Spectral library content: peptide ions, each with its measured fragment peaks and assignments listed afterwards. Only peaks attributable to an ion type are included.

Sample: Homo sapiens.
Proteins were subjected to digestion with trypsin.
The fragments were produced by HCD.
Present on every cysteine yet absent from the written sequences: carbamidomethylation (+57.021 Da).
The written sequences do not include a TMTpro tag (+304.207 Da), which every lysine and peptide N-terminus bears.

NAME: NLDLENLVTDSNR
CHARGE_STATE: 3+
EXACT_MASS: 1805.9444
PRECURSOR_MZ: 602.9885
647.37|1000 b3
592.27|592 y5
691.33|545 y6
376.19|375 y3
760.45|374 b4
889.49|281 b5
1003.54|245 b6
419.26|226 b1
532.34|182 b2
175.12|149 y1
918.46|142 y8
491.22|115 y4
804.42|92 y7
226.08|87 int EN-H2O
200.14|81 int NL-CO
243.13|60 int LE
244.09|52 int EN
359.17|49 y3-NH3
272.13|44 y2-NH3
183.11|43 int VT-H2O
732.46|41 a4
201.12|41 int VT
158.09|40 y1-NH3
228.13|36 int NL
861.50|36 a5
901.44|34 y8-NH3
357.18|34 int LEN
575.24|33 y5-NH3
504.35|33 a2
673.32|31 y6-H2O
1047.50|30 y9
1030.48|28 y9-NH3
229.12|28 int LD
975.54|28 a6
305.21|27 intact tag
215.14|26 int LE-CO
674.31|25 y6-NH3
574.26|25 y5-H2O
217.08|25 int TD
986.52|21 b6-NH3
112.09|21 imm R-NH3
202.08|20 int SN
474.19|19 y4-NH3
289.16|19 y2
Probability: 0.99

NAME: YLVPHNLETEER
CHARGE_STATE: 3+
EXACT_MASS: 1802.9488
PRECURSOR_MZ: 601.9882
110.07|1000 imm H
581.36|894 b2
680.43|769 b3
890.42|484 y7
468.28|462 b1
175.12|410 y1
1124.53|374 y9
662.41|306 b3-H2O
136.08|284 imm Y
235.12|233 int PH
776.37|233 y6
305.21|202 intact tag
304.16|197 y2
1027.48|165 y8
627.35|155 b8-NH3++
207.12|134 int PH-CO
873.39|128 y7-NH3
534.25|120 y4
514.24|117 y8++
663.29|91 y5
652.44|87 a3
553.37|85 a2
349.16|85 int PHN
440.28|77 a1
158.09|73 y1-NH3
Probability: 0.99

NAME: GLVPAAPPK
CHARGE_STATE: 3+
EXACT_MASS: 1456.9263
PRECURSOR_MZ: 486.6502
574.39|1000 b3
548.37|830 y2
475.32|487 b2
323.22|446 y3++
274.69|404 y2++
451.32|359 y1
645.42|236 y3
742.48|215 b5
169.10|204 int PA
141.10|147 int PA-CO
362.24|120 b1
546.39|114 a3
813.51|107 b6
447.33|99 a2
305.21|85 intact tag
240.13|85 int PAA
714.48|57 a5
785.52|25 a6
671.44|24 b4
716.46|13 y4
Probability: 0.99